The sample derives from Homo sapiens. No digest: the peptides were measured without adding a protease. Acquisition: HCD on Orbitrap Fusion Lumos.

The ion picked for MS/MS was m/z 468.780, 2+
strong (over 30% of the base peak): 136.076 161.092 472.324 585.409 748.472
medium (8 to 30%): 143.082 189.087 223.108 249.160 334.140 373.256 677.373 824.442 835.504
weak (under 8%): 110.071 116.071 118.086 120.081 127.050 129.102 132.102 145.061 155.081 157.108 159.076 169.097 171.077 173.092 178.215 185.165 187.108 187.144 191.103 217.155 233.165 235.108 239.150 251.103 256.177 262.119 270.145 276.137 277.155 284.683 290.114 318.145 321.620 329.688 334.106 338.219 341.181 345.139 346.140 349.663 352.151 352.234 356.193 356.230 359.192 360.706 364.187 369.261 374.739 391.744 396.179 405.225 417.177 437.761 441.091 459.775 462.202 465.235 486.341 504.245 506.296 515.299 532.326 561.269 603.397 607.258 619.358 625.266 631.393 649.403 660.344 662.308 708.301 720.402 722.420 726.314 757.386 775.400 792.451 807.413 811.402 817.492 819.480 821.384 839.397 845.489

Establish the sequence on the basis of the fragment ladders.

Precursor m/z = 468.780, charge = 2+, neutral mass = 935.545 Da.

y ions in order from the C-terminus, measured from water plus a proton (19.018):
y1 118.086: +99.068 = V
y2 217.155: +99.069 = V
y3 373.256: +156.101 = R
y4 472.324: +99.068 = V
y5 585.409: +113.085 = L/I
y6 748.472: +163.063 = Y
y7 835.504: +87.032 = S
From the last y ion up to MH+: 101.05 = T

b ladder (N-terminus first), start = proton (1.007):
b2 189.087: +188.080 = a gap (could be G + M, or S + T, in either order)
b3 352.151: +163.064 = Y
b4 465.235: +113.084 = L/I
b6 720.402: +255.167 = a gap (could be R + V, in either order)
b7 819.480: +99.078 = V
From the last b ion to the whole peptide (MH+, less water): 99.06 = V

The assignment is TSYLVRVV, and calculation gives its mass as 935.544 Da. Note that the steps do not separate L from I.

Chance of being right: 0.99
Annotation:
m/z 118.086: y1
m/z 136.076: imm(Y)
m/z 161.092: a2
m/z 171.077: b2-H2O
m/z 189.087: b2
m/z 217.155: y2
m/z 223.108: internal SY-CO
m/z 249.160: internal YL-CO
m/z 251.103: internal SY
m/z 256.177: internal VR
m/z 277.155: internal YL
m/z 334.140: b3-H2O
m/z 352.151: b3
m/z 356.230: y3-NH3
m/z 360.706: b6²⁺
m/z 364.187: internal SYL
m/z 369.261: internal LVR
m/z 373.256: y3
m/z 374.739: y6²⁺
m/z 459.775: p-H2O²⁺
m/z 465.235: b4
m/z 472.324: y4
m/z 532.326: internal YLVR
m/z 585.409: y5
m/z 720.402: b6
m/z 748.472: y6
m/z 817.492: y7-H2O
m/z 819.480: b7
m/z 835.504: y7